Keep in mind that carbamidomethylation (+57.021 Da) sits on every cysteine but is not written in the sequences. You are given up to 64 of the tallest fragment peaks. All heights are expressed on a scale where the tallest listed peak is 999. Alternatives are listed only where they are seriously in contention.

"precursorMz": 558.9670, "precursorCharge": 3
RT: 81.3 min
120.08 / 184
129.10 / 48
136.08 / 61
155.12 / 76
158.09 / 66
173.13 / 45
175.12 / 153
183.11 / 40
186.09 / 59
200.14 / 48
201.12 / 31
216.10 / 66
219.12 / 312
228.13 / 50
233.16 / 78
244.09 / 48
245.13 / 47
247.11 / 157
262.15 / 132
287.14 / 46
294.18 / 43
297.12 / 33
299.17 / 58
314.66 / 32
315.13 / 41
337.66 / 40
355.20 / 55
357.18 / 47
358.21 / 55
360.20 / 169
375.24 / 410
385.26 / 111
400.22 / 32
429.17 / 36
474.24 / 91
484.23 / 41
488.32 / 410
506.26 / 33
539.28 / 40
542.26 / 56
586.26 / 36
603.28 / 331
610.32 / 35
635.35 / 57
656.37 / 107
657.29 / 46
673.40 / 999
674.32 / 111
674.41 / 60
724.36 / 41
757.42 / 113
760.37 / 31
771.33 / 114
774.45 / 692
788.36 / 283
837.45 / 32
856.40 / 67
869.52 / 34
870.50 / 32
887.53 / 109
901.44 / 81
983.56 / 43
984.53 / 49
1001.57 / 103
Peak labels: 175.12 -> y1+; 262.15 -> y2+; 375.24 -> y3+; 488.32 -> y4+; 673.40 -> y6+; 774.45 -> y7+; 887.53 -> y8+; 1001.57 -> y9+; 247.11 -> b2+; 360.20 -> b3+; 474.24 -> b4+; 603.28 -> b5+; 674.32 -> b6+; 788.36 -> b7+; 901.44 -> b8+; 158.09 -> y1-NH3+; 245.13 -> y2-NH3+; 358.21 -> y3-NH3+; 656.37 -> y6-NH3+; 757.42 -> y7-NH3+; 869.52 -> y8-H2O+; 870.50 -> y8-NH3+; 983.56 -> y9-H2O+; 183.11 -> b2-CH4SO+; 539.28 -> b5-CH4SO+; 586.26 -> b5-NH3+; 610.32 -> b6-CH4SO+; 657.29 -> b6-NH3+; 724.36 -> b7-CH4SO+; 771.33 -> b7-NH3+; 837.45 -> b8-CH4SO+; 219.12 -> a2+; 760.37 -> a7+; 173.13 -> int. LS-CO; 186.09 -> int. AN; 200.14 -> int. LN-CO; 201.12 -> int. LS; 216.10 -> int. TN; 228.13 -> int. LN; 244.09 -> int. NE; 287.14 -> int. TNA; 297.12 -> int. NEA-H2O; 299.17 -> int. ANL; 315.13 -> int. NEA; 357.18 -> int. LNE; 400.22 -> int. ANLT; 429.17 -> int. NEAN
First choice: M[Oxidation]VLNEANLTNAILSR - 0.99
Precursor error: +1.3 ppm | Share of listed intensity explained: 85% | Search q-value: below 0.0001 | Protein: Thylakoid lumenal protein TL20.3, chloroplastic (KIW84_025236, A0A9D4YLC0) | Protein positions: 155-169

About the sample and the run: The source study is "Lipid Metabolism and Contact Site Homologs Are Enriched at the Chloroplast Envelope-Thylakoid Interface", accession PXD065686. Taxonomy: Lathyrus oleraceus. Protein cleavage by trypsin. The spectra were recorded on Orbitrap Eclipse.